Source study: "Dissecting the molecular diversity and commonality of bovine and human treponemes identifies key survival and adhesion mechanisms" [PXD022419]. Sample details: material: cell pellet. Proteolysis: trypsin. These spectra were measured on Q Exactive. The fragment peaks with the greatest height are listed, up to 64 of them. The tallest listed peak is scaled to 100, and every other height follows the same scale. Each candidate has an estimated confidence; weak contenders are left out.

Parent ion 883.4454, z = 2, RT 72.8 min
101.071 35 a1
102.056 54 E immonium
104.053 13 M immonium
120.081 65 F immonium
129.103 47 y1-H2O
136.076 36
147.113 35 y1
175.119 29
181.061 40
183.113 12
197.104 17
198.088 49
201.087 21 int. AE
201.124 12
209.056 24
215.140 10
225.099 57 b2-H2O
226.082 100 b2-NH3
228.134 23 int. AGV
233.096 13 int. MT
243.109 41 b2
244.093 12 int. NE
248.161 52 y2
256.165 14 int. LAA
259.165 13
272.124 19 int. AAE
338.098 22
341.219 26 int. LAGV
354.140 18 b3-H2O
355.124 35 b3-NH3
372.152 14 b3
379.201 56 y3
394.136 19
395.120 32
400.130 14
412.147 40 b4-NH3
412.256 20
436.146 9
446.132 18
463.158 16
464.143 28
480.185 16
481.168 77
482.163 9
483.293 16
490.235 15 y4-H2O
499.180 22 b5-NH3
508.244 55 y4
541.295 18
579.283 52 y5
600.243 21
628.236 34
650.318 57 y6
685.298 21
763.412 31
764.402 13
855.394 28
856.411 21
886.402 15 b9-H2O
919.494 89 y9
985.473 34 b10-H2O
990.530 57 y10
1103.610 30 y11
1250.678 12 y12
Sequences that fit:
  QNEGSFLAGVLAAEMTK	firm, 99%
PTMs: none
Elemental formula: C76H124N20O26S
Precursor error: +2.6 ppm
Bonds covered: 12 of 16
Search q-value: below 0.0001
Protein: ABC transporter substrate-binding protein PnrA-like domain-containing protein (HMPREF9195_01189, A0AA87NRV4)
Measured neutral mass: 1764.876 Da